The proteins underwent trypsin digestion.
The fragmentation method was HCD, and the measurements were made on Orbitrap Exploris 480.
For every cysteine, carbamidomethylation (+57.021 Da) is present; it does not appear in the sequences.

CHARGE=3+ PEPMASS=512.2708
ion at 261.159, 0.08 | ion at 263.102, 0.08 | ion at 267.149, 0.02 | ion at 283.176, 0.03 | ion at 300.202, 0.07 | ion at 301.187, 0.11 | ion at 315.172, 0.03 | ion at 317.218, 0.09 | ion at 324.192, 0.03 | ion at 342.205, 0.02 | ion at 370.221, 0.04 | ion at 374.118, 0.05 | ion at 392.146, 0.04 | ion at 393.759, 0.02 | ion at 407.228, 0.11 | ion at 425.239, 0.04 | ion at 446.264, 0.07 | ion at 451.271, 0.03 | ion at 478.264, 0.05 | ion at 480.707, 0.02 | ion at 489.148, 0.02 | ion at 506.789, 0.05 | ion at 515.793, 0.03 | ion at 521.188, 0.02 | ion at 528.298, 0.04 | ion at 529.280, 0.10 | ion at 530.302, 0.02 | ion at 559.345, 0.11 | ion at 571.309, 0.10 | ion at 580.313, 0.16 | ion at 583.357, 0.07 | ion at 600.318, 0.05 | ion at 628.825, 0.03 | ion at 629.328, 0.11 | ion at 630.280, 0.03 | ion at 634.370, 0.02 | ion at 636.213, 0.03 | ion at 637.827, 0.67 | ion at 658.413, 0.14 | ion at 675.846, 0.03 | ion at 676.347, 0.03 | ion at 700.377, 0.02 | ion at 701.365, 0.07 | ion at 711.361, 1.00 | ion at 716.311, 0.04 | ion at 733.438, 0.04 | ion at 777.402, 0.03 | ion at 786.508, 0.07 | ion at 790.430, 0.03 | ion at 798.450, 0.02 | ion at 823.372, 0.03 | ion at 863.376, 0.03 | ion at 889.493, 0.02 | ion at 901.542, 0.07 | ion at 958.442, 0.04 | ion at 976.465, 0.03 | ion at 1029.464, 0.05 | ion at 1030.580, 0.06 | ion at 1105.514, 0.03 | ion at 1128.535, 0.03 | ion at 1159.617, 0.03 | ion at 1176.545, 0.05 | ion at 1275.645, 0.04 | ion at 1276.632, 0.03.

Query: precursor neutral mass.
1533.791 Da, calculated as (m/z − 1.00728) × 3.

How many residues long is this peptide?
It contains 13 residues.

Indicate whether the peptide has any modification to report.
No modifications to list.

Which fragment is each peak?
317.218 -> y3 +AVK | 446.264 -> y4 +E | 559.345 -> y5 +L | 658.413 -> y6 +V | 786.508 -> y7 +K | 393.759 -> y7^2 | 901.542 -> y8 +D | 451.271 -> y8^2 | 1030.580 -> y9 +E | 515.793 -> y9^2 | 1159.617 -> y10 +E | 580.313 -> y10^2 | 637.827 -> y11^2 +D | 711.361 -> y12^2 +F | 261.159 -> b2 +IF | 976.465 -> b8 | 506.789 -> y9-18^2 | 571.309 -> y10-18^2 | 628.825 -> y11-18^2 | 958.442 -> b8-18 | 263.102 -> FD internal | 374.118 -> DEE internal | 392.146 -> FDE internal | 489.148 -> DEED internal | 521.188 -> FDEE internal

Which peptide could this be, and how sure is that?
  IFDEEDKVLEAVK (confidence 99%)

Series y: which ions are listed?
y3, y4, y5, y6, y7, y8, y9, y10, y11 and y12.

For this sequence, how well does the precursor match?
Compared with the calculated m/z (512.2715), the error amounts to -1.3 ppm.

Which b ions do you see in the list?
b2 and b8.